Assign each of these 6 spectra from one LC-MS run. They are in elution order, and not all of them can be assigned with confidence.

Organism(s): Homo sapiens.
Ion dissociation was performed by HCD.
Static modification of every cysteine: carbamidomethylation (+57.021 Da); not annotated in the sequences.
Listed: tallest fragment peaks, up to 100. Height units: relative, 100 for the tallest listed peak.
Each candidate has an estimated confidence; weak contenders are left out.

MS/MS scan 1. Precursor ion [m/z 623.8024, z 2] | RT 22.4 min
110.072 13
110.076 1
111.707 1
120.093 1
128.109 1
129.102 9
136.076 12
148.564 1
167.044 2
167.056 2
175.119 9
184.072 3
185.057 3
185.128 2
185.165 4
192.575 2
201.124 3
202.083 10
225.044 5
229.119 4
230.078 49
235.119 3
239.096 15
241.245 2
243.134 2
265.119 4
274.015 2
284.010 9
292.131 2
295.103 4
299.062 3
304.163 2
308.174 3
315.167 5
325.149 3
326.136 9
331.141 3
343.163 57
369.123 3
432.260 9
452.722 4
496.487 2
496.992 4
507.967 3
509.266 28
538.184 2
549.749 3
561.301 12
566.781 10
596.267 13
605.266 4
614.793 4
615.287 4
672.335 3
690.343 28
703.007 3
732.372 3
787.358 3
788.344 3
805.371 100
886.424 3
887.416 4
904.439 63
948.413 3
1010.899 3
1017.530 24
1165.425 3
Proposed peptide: NDLVDEEKER 0.99
Modified residues: none; Calculated mass: 1245.5837 Da; Backbone bonds with an ion: 9 of 9; Order not shown by the fragments: none
Ions assigned:
175.12 → y1+
201.12 → internal-DL-CO
202.08 → a2+
229.12 → internal-DL
230.08 → b2+
304.16 → y2+
315.17 → a3+
325.15 → b3-H2O+
326.14 → b3-NH3+
343.16 → b3+
432.26 → y3+
452.72 → y7++
509.27 → y8++
561.30 → y4+
566.78 → y9++
614.79 → p-H2O++
615.29 → p-NH3++
672.34 → y5-H2O+
690.34 → y5+
787.36 → y6-H2O+
788.34 → y6-NH3+
805.37 → y6+
886.42 → y7-H2O+
887.42 → y7-NH3+
904.44 → y7+
1017.53 → y8+

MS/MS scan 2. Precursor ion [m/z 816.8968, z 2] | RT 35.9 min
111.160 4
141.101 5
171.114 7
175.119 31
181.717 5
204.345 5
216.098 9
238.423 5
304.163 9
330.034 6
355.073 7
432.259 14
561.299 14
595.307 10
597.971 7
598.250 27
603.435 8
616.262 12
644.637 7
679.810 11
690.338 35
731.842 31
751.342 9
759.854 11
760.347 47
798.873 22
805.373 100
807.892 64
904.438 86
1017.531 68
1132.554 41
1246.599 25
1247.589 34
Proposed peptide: IGSQN[Deamidated]DLVDEEKER 0.75; or IGSQ[Deamidated]NDLVDEEKER 0.25
Ions assigned (top candidate):
171.11 → b2+
175.12 → y1+
216.10 → internal-SQ
304.16 → y2+
432.26 → y3+
561.30 → y4+
598.25 → b6-H2O+
616.26 → b6+
679.81 → y11-NH3++
690.34 → y5+
731.84 → y12++
751.34 → y13-H2O++
760.35 → y13++
805.37 → y6+
807.89 → p-H2O++
904.44 → y7+
1017.53 → y8+
1132.55 → y9+
1247.59 → y10+

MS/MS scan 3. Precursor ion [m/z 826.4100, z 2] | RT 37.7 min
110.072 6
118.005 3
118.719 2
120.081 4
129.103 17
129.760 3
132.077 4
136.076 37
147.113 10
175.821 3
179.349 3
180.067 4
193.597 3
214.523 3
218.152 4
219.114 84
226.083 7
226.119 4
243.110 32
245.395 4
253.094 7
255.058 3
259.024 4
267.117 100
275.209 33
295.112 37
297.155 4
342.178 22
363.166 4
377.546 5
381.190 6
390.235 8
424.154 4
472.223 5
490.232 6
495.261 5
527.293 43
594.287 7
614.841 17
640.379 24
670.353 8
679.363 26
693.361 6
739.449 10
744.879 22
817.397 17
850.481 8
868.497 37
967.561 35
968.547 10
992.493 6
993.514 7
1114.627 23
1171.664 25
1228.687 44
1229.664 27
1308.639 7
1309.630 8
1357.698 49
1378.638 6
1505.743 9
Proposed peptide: YMEGGFVEVIHDKK 0.90
Modified residues: none; Calculated mass: 1650.8076 Da; Backbone bonds with an ion: 13 of 13; Order not shown by the fragments: none
Ions assigned:
110.07 → imm(H)
120.08 → imm(F)
129.10 → y1-H2O+
136.08 → imm(Y)
147.11 → y1+
253.09 → internal-HD
267.12 → a2+
275.21 → y2+
295.11 → b2+
381.19 → internal-HDK
390.24 → y3+
424.15 → b3+
527.29 → y4+
614.84 → y11++
640.38 → y5+
670.35 → y12-H2O++
679.36 → y12++
739.45 → y6+
744.88 → y13++
850.48 → y7-H2O+
868.50 → y7+
967.56 → y8+
1114.63 → y9+
1171.66 → y10+

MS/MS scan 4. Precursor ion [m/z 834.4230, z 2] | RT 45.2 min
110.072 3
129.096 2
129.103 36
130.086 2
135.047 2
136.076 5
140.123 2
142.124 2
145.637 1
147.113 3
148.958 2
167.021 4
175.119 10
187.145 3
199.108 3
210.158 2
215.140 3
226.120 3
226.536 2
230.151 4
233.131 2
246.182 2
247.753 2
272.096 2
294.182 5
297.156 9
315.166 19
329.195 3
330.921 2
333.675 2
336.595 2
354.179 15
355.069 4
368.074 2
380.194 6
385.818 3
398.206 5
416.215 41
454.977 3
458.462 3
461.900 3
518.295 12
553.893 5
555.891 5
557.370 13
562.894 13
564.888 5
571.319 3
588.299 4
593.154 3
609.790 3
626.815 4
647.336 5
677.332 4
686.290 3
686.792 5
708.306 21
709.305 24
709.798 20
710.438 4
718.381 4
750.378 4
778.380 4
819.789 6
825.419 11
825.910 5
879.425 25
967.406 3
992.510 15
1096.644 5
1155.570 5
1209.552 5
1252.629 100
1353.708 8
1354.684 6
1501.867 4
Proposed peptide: ADKTPYLTMEEITR 0.99
Modified residues: none; Calculated mass: 1666.8236 Da; Backbone bonds with an ion: 9 of 13; Order not shown by the fragments: A1-K3, E11-T13
Ions assigned:
136.08 → imm(Y)
175.12 → y1+
187.15 → internal-LT-CO
199.11 → internal-TP
215.14 → internal-LT
230.15 → internal-KT
297.16 → b3-H2O+
315.17 → b3+
398.21 → b4-H2O+
416.22 → b4+
518.30 → y4+
626.82 → y10++
647.34 → y5+
677.33 → y11++
778.38 → y6+
825.42 → p-H2O++
825.91 → p-NH3++
879.43 → y7+
992.51 → y8+
1155.57 → y9+
1252.63 → y10+

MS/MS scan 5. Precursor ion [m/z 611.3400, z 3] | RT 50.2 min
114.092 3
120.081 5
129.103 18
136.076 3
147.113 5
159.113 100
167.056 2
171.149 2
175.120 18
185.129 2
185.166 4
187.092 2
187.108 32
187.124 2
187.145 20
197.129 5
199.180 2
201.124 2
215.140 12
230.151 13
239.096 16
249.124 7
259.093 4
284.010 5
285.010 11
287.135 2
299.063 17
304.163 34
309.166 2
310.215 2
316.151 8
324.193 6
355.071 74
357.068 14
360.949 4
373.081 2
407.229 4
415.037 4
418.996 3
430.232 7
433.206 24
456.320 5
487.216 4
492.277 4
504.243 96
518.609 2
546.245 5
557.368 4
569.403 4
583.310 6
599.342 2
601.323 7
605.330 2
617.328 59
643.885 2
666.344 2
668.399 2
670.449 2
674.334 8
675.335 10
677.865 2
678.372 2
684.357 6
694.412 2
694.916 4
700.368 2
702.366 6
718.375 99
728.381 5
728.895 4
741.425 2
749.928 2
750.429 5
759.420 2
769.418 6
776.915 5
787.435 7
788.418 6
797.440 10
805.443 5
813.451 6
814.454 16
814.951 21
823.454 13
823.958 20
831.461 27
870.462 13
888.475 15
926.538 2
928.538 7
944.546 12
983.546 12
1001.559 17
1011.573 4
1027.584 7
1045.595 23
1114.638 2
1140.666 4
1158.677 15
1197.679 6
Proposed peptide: SVEETKLTLLTLAEER 0.99
Modified residues: none; Calculated mass: 1830.9939 Da; Backbone bonds with an ion: 14 of 15; Order not shown by the fragments: S1-V2
Ions assigned:
159.11 → a2+
175.12 → y1+
185.13 → internal-LA
187.11 → b2+
187.15 → internal-LT-CO
197.13 → internal-LT-H2O
215.14 → internal-LT
230.15 → internal-TK
259.09 → internal-EE
287.14 → y2-NH3+
304.16 → y2+
309.17 → y5++
316.15 → b3+
407.23 → y7-H2O++
433.21 → y3+
456.32 → internal-KLTL
487.22 → y4-NH3+
492.28 → b9-H2O++
504.24 → y4+
546.25 → b5+
599.34 → b11-H2O++
605.33 → p-H2O+++
617.33 → y5+
643.89 → y11++
674.33 → b6+
694.41 → y12++
700.37 → y6-H2O+
718.38 → y6+
749.93 → y13-H2O++
750.43 → y13-NH3++
769.42 → b7-H2O+
813.45 → y7-H2O+
814.45 → y14-H2O++
814.95 → y14-NH3++
823.45 → y14++
823.96 → y14++ M+1
831.46 → y7+
870.46 → b8-H2O+
888.48 → b8+
926.54 → y8-H2O+
944.55 → y8+
983.55 → b9-H2O+
1001.56 → b9+
1027.58 → y9-H2O+
1045.60 → y9+
1114.64 → b10+
1140.67 → y10-H2O+
1158.68 → y10+
1197.68 → b11-H2O+

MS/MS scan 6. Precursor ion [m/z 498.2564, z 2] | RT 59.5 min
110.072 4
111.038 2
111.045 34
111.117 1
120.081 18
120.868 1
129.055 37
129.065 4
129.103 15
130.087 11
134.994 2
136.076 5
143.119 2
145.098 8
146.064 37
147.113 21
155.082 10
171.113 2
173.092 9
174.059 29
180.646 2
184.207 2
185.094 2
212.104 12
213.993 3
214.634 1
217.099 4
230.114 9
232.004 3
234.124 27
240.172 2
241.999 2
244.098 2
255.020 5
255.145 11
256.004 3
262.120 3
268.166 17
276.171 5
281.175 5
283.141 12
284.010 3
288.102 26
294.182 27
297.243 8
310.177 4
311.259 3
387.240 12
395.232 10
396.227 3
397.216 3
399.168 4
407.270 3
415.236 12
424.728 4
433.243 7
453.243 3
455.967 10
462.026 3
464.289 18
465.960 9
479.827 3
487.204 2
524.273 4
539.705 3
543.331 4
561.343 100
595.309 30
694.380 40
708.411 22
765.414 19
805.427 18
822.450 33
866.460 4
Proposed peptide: [Acetyl]-MNFPGLFK 0.99
Modified residues: acetylation on the N-terminus; Calculated mass: 994.4946 Da; Backbone bonds with an ion: 7 of 7; Order not shown by the fragments: none
Ions assigned:
120.08 → imm(F)
129.10 → y1-H2O+
130.09 → y1-NH3+
143.12 → internal-GL-CO
146.06 → a1+
147.11 → y1+
155.08 → internal-PG
171.11 → internal-GL
174.06 → b1+
234.12 → internal-NF-CO
262.12 → internal-NF
268.17 → internal-PGL
276.17 → y2-H2O+
281.18 → y5++
288.10 → b2+
294.18 → y2+
407.27 → y3+
415.24 → internal-FPGL
464.29 → y4+
561.34 → y5+
708.41 → y6+
805.43 → y7-NH3+
822.45 → y7+